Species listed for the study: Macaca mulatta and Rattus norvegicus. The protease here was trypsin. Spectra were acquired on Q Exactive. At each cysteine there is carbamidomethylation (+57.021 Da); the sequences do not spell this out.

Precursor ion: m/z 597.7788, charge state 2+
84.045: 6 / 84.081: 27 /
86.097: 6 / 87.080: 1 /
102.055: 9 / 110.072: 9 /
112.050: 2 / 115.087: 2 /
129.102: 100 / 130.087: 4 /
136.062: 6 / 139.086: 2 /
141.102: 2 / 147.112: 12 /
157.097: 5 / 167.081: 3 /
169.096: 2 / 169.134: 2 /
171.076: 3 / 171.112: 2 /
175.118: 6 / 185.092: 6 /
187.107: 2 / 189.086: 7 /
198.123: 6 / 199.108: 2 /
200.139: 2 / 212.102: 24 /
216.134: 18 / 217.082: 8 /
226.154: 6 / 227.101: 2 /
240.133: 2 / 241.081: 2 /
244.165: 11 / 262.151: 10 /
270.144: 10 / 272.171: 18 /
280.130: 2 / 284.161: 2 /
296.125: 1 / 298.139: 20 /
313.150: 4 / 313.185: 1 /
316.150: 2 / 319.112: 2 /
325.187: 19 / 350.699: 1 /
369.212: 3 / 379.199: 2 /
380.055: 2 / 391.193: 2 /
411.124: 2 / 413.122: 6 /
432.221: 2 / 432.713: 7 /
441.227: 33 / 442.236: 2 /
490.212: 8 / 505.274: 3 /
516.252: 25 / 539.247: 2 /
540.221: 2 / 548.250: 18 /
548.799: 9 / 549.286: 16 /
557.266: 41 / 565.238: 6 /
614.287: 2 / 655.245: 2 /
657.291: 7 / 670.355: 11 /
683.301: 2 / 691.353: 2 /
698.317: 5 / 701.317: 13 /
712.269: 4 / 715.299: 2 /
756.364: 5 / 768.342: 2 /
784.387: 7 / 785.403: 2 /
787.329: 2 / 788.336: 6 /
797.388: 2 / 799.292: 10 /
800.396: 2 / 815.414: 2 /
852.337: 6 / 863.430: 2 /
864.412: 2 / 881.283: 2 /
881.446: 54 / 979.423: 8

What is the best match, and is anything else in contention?
SKPNLPS[Phospho]ESR [99%]

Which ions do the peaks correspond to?
y8-H3PO4	881.45
y5-H3PO4	557.27
y8-H3PO4(2+)	441.23
imm. K-NH3	84.08
internal PNL	325.19
b2	216.13
y6-H3PO4	670.36
y2	262.15
imm. E	102.06
y8	979.42
y8(2+)	490.21
y7-H3PO4	784.39
b2-H2O	198.12
imm. E-H2O	84.05
y1	175.12
imm. L/I	86.10
y9-H3PO4(2+)	505.27
y3	391.19
b7-NH3	787.33
y5	655.25
b2-NH3	199.11
b3	313.19

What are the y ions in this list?
y1, y2, y3, y5 and y8.

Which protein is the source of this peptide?
Serine and arginine rich splicing factor 4 (SRSF4, A0A1D5RAN2, Macaca mulatta), residues 450 to 459; number of other genes with the same peptide: 1.